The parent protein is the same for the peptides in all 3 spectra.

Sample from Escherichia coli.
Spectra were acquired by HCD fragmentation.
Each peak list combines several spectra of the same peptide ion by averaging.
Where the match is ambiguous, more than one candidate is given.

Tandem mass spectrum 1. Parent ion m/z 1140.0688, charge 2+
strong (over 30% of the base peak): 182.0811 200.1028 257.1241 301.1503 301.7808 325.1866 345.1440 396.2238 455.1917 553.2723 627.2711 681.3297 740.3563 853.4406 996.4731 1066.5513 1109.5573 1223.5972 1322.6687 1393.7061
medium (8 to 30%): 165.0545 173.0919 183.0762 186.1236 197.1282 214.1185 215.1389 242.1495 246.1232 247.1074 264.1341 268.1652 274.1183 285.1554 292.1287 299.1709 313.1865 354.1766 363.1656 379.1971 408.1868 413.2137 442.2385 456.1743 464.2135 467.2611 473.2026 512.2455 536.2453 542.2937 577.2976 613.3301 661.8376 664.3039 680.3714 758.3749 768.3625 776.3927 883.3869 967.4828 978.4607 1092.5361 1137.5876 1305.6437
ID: AGQPAQQSDLINVAQLTAQYY, 99%
Fragment annotation: internal AQ at 200.1028; y(1) at 182.0811; y(2) at 345.1440; b(11) at 1109.5573; y(3)-18 at 455.1917; internal TAQ at 301.1503; b(10) at 996.4731; b(3) at 257.1241; b(13) at 1322.6687; y(5)-18 at 627.2711; b(6) at 553.2723; b(7) at 681.3297; b(12) at 1223.5972; y(6)-18 at 740.3563; b(14) at 1393.7061; internal QY at 292.1287; internal TAQY at 464.2135; internal QY-28 at 264.1341; y(3) at 473.2026; internal TA at 173.0919; b(9) at 883.3869; internal AQY at 363.1656; internal NVAQ at 413.2137; internal NV at 214.1185; internal LT at 215.1389; internal NV-28 at 186.1236; b(8) at 768.3625; b(5)-17 at 408.1868; internal QL at 242.1495; b(6)-17 at 536.2453; internal NVA at 285.1554; internal PAQQS at 512.2455; b(13)-17 at 1305.6437; internal VAQ at 299.1709; internal AQL at 313.1865; y(6) at 758.3749; internal LT-18 at 197.1282; y(3)-17 at 456.1743; b(11)-17 at 1092.5361; b(10)-18 at 978.4607; b(4) at 354.1766; b(7)-17 at 664.3039

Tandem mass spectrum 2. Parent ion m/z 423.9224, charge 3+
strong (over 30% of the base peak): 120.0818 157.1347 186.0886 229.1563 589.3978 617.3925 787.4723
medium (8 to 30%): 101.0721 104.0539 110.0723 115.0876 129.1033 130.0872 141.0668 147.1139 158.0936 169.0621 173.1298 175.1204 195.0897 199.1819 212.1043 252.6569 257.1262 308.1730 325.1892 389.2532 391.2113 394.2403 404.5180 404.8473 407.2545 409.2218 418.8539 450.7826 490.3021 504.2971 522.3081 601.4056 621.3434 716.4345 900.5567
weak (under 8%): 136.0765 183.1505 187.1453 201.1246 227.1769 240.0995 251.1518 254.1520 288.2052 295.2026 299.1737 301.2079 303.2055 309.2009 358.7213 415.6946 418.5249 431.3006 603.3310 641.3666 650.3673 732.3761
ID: ANALLADGLKGVK, 99%
Fragment annotation: y(2)-17 at 229.1563; b(2) at 186.0886; y(8) at 787.4723; y(7) at 716.4345; y(1)-18 at 129.1033; y(9)^2 at 450.7826; b(2)-17 at 169.0621; y(8)^2 at 394.2403; y(6) at 601.4056; y(9) at 900.5567; y(1) at 147.1139; a(2) at 158.0936; b(3) at 257.1262; y(1)-17 at 130.0872; y(3) at 303.2055; b(3)-17 at 240.0995; y(4) at 431.3006; y(6)^2 at 301.2079; internal NAL at 299.1737; y(7)^2 at 358.7213

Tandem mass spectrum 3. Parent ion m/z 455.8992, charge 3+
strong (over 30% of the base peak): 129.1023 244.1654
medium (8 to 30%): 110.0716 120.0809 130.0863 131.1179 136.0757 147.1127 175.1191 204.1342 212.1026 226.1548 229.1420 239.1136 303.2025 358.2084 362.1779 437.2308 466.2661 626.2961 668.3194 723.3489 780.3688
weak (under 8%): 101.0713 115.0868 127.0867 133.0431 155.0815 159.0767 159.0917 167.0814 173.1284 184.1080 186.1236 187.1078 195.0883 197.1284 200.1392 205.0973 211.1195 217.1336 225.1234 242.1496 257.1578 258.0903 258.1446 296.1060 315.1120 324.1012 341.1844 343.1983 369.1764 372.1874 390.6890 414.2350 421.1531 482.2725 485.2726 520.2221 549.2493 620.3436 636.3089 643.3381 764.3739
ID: AKN[Deamidated]GITGPC[Carbamidomethyl]YVGK, 99%
Fragment annotation: y(1)-18 at 129.1023; y(6)^2 at 362.1779; y(2) at 204.1342; immonium Y at 136.0757; y(1) at 147.1127; y(6) at 723.3489; y(5) at 626.2961; y(7) at 780.3688; y(4) at 466.2661; y(1)-17 at 130.0863; y(3) at 303.2025; b(2) at 200.1392; internal PC[Carbamidomethyl]Y at 421.1531; y(7)^2 at 390.6890; b(5) at 485.2726; internal KN[Deamidated]GI at 414.2350; y(2)-18 at 186.1236; b(7) at 643.3381; internal GPC[Carbamidomethyl] at 315.1120; y(4)-17^2 at 225.1234; internal PC[Carbamidomethyl]YV at 520.2221; immonium C(cam) at 133.0431; b(4) at 372.1874; y(2)-17 at 187.1078

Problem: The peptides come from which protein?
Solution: Phosphoglucomutase (pgm, P36938).

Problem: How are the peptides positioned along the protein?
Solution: AGQPAQQSDLINVAQLTAQYY (7-27), AKNGITGPCYVGK (73-85), ANALLADGLKGVK (177-189).

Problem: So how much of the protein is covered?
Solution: Coverage = 47/546 residues = 9%.